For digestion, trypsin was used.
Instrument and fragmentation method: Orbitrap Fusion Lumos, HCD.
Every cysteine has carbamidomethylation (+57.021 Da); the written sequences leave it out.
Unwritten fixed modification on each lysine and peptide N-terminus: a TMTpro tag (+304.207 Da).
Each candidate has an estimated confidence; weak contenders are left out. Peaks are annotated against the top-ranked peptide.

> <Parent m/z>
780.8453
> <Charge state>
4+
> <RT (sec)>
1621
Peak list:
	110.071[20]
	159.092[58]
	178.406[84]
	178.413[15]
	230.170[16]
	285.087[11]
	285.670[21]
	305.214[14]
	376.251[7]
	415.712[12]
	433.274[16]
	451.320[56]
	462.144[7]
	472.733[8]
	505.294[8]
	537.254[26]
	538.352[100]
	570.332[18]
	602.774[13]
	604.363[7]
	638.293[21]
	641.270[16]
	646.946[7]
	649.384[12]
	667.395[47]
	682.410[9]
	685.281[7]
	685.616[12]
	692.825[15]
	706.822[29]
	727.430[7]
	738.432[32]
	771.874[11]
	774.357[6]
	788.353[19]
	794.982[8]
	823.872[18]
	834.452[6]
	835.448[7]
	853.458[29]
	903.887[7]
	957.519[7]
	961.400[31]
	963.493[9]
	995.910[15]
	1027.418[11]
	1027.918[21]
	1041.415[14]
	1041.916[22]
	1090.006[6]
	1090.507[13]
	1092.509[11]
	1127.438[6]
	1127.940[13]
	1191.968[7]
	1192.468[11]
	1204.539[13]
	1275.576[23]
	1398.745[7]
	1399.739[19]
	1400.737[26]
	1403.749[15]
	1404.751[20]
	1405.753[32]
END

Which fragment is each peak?
* 451.320 = y1 +K
* 538.352 = y2 +S
* 667.395 = y3 +E
* 738.432 = y4 +A
* 853.458 = y5 +D
* 433.274 = b1 +Q
* 570.332 = b2 +H
* 285.670 = b2²⁺
* 415.712 = b4²⁺ +ME
* 472.733 = b5²⁺ +N
* 537.254 = b6²⁺ +E
* 1204.539 = b7 +M
* 602.774 = b7²⁺
* 1275.576 = b8 +A
* 638.293 = b8²⁺
* 706.822 = b9²⁺ +H
* 788.353 = b10²⁺ +Y
* 823.872 = b11²⁺ +A
* 903.887 = b12²⁺ +C
* 961.400 = b13²⁺ +D
* 641.270 = b13³⁺
* 1041.415 = b14²⁺ +C
* 1191.968 = b16²⁺ +WD
* 794.982 = b16³⁺
* 649.384 = y3-H2O
* 835.448 = y5-H2O
* 462.144 = int. DCW
* 110.071 = imm(H)
* 159.092 = imm(W)
* 305.214 = intact tag
* 1041.916 = b14²⁺ isotope
* 1192.468 = b16²⁺ isotope

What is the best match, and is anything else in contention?
QHMENEMAHYACDCWDAESK - confident

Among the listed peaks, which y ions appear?
y1, y2, y3, y4 and y5.